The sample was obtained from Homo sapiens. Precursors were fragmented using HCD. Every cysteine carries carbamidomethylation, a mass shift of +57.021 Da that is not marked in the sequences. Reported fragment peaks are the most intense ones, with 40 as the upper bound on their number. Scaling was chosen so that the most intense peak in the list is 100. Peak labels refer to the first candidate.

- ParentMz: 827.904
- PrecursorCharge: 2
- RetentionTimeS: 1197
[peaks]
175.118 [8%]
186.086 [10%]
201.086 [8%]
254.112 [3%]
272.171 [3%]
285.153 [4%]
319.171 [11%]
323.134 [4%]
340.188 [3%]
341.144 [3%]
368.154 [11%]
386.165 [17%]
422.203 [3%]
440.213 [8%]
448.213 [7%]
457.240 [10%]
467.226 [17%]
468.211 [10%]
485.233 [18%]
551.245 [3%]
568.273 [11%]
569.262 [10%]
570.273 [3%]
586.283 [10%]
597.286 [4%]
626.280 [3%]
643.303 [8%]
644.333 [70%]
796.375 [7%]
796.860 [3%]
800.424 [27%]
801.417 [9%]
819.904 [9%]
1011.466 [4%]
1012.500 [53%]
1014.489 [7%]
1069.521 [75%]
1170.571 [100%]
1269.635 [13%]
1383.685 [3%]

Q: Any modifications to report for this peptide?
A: None to report.

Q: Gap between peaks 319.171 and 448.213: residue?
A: The interval measures 129.042 and matches glutamate (E), residue mass 129.043.

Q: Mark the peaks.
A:
175.118  y1 +R
319.171  y3 +GS
448.213  y4 +E
644.333  y6 +PV
800.424  y8 +GV
1012.500  y10 +PD
1069.521  y11 +G
1170.571  y12 +T
1269.635  y13 +V
1383.685  y14 +N
201.086  b2 +EA
386.165  b4 +AN
485.233  b5 +V
586.283  b6 +T
643.303  b7 +G
1011.466  b11
254.112  b3-H2O
368.154  b4-H2O
467.226  b5-H2O
468.211  b5-NH3
568.273  b6-H2O
626.280  b7-NH3
457.240  a5
186.086  internal AN
285.153  internal ANV

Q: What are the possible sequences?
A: EAANVTGPDGVPVEGSR [very high]